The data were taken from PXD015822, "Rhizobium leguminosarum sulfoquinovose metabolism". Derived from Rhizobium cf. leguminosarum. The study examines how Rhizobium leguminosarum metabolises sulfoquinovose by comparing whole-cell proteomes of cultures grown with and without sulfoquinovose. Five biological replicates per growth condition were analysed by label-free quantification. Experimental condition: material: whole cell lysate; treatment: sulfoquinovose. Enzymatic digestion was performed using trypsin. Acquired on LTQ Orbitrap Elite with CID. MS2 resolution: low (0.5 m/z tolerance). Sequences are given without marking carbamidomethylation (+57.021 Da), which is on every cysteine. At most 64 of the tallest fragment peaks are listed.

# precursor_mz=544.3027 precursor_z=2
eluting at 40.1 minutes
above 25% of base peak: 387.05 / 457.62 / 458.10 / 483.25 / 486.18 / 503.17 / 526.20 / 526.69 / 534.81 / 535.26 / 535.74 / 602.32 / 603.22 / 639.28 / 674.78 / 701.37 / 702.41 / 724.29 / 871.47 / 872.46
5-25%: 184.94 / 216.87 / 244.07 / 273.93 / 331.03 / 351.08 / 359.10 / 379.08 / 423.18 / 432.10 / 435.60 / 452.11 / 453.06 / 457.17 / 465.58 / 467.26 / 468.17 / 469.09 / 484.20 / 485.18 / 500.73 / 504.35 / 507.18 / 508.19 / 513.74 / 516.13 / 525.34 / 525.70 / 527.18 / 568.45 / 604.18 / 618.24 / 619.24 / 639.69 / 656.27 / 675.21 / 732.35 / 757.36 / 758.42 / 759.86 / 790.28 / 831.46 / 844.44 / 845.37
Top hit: SEGLVGITSPK
Chance of being right: 0.50
Could also be: SEGIVGITSPK (0.50)
Mass alone cannot separate the I and L versions.
Neutral mass: 1086.591 Da
Fragment annotation, taking the likeliest candidate:
244.07 y(2)
273.93 b(3)
331.03 y(3)
359.10 a(4)
387.05 b(4)
432.10 y(4)
468.17 b(5)-H2O
486.18 b(5)
500.73 y(10)++
535.26 p-H2O++
602.32 y(6)
603.22 y(6) isotope
656.27 b(7)
701.37 y(7)
702.41 y(7) isotope
757.36 b(8)
758.42 b(8) isotope
844.44 b(9)
845.37 b(9) isotope
871.47 y(9)
872.46 y(9) isotope